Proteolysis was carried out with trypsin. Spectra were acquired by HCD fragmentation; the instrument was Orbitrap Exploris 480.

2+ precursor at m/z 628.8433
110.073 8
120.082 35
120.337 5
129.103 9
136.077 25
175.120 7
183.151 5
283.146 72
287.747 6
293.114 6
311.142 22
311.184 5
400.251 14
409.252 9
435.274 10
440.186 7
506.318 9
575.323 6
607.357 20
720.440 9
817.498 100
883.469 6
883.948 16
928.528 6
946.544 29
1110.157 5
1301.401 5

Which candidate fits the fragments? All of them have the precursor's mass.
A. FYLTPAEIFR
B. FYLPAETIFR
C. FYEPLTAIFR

C, that is, FYEPLTAIFR.

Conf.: confident
Interpreted peaks: {"817.50": "y7", "283.15": "a2", "120.08": "imm F", "946.54": "y8", "136.08": "imm Y", "311.14": "b2", "607.36": "y5", "400.25": "y7-H2O²⁺", "435.27": "y3", "720.44": "y6", "409.25": "y7²⁺", "506.32": "y4", "440.19": "b3", "175.12": "y1", "293.11": "internal YE", "928.53": "y8-H2O"}